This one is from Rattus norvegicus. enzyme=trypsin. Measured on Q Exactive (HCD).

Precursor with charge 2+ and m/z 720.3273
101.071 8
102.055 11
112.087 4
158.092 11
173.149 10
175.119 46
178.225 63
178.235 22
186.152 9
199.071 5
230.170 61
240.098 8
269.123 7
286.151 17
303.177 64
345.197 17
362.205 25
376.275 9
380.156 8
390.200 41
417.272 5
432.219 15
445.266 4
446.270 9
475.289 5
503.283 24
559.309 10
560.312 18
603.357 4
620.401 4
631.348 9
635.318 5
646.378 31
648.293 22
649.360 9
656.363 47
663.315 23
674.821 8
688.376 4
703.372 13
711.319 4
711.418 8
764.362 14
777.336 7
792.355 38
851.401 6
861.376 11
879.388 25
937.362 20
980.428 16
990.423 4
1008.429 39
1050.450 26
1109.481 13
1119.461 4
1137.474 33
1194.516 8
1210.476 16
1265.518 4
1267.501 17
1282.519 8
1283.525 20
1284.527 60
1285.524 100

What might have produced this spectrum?
[TMT6plex]-C[Carbamidomethyl]LC[Carbamidomethyl]ESEEQR, probability 99%

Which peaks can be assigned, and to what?
immonium Q at 101.07; immonium E at 102.06; immonium R-NH3 at 112.09; y1-NH3 at 158.09; y1 at 175.12; cleaved tag at 230.17; y2-NH3 at 286.15; y2 at 303.18; a1 at 362.21; b1 at 390.20; y3 at 432.22; a2 at 475.29; b2 at 503.28; a3 at 635.32; y5 at 648.29; b3 at 663.32; p-H2O^2 at 711.32; a4 at 764.36; y6 at 777.34; b4 at 792.36; b5-H2O at 861.38; b5 at 879.39; y7 at 937.36; b6-H2O at 990.42; b6 at 1008.43; y8 at 1050.45; a7 at 1109.48; b7-H2O at 1119.46; b7 at 1137.47

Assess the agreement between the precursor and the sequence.
With a calculated m/z of 720.3265, the error comes to +1.2 ppm.

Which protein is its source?
B box and SPRY domain-containing protein (Bspry, Q6P6S3), residues 165 to 173 (not unique: other genes encoding it, 1).

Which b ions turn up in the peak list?
b1, b2, b3, b4, b5, b6 and b7.